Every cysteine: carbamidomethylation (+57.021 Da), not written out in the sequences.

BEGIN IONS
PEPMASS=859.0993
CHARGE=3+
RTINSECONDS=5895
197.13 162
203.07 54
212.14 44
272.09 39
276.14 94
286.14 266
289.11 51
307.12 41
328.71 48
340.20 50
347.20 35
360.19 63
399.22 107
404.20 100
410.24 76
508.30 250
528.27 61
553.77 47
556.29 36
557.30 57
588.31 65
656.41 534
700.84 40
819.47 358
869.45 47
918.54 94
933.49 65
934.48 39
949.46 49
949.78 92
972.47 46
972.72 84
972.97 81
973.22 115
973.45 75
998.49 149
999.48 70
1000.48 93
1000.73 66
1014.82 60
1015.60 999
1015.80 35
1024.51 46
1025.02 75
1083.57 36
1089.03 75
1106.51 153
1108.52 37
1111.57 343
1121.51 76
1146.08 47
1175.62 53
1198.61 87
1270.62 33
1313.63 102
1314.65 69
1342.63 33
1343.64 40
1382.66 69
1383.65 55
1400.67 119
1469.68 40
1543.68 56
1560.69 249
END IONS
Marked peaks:
y3+: 347.20
y6+: 656.41
y6++: 328.71
y7+: 819.47
y7++: 410.24
y8+: 918.54
y9+: 1015.60
y9++: 508.30
y10+: 1175.62
y10++: 588.31
y18++: 1024.51
y19++: 1089.03
b2+: 286.14
b3+: 399.22
b4+: 528.27
b7+: 869.45
b8+: 998.49
b9+: 1111.57
b9++: 556.29
b10+: 1198.61
b11+: 1313.63
b12+: 1400.67
b12++: 700.84
b13+: 1560.69
b12-H2O+: 1382.66
b12-NH3+: 1383.65
b13-NH3+: 1543.68
internal PV: 197.13
internal SD: 203.07
internal PVY: 360.19
y18++ iso1: 1025.02
Sequences that fit:
1) [+43.0058]-ELLEANREISDSCPVYPVITAR (99%)
Monoisotopic mass: 2574.2748 Da | Precursor mass error: +0.5 ppm | Share of listed intensity explained: 70% | Cleavages seen: 14 of 21 | From protein: Zinc finger protein 106 (ZNF106, Q9H2Y7) | Protein positions: 1226-1247 | Neutral mass: 2574.276 Da

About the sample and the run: Sample origin: Homo sapiens. The study identifies SUMO-2 target proteins whose SUMOylation changes under replication stress in human cells. U2OS cells expressing His10-SUMO-2 were treated with hydroxyurea for 0, 2 or 24 hours, with parental U2OS cells as purification control, in five biological replicates; a site-specific approach mapped SUMO-2 acceptor lysines. Peptides were produced with trypsin as the protease. Spectra were acquired by HCD fragmentation.